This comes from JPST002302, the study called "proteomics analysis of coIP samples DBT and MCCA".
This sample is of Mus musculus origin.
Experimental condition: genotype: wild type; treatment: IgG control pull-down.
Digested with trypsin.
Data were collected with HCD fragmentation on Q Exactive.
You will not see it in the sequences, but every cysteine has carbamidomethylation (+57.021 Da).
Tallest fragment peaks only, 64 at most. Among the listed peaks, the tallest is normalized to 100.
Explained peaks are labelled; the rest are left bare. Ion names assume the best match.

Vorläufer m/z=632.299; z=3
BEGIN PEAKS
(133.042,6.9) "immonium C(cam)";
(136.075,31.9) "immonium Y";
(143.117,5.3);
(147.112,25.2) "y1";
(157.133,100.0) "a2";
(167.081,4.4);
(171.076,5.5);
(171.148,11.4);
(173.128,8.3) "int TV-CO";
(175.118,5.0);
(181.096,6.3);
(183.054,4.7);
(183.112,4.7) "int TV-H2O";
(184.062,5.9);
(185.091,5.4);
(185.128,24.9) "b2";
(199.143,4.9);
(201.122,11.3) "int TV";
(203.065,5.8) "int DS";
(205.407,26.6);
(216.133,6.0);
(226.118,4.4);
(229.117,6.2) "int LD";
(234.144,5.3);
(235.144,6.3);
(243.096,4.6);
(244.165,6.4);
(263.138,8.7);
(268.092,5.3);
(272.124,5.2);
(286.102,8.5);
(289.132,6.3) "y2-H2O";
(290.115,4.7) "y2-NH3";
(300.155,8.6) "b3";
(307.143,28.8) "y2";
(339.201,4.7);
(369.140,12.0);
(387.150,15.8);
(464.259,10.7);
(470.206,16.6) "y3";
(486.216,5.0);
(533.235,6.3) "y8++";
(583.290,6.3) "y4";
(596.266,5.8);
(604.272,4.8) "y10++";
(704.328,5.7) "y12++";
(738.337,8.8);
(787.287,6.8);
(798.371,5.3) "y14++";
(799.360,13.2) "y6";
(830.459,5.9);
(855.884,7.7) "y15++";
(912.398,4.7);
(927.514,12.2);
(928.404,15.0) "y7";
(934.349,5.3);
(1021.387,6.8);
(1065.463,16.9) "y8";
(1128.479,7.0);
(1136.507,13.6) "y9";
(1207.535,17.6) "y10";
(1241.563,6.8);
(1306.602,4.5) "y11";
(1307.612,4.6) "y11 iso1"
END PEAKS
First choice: ALDSTTVAAHESEIYCK (confident)
Mods: only the fixed ones
Molecular formula: C80H127N21O30S
Protein match: Cysteine and glycine-rich protein 3 (Csrp3, P50462)
Residues: 43-59
Taxon: Mus musculus
Observed mass: 1893.875 Da
Order not shown by the fragments: A1-L2, S4-T5, S12-E13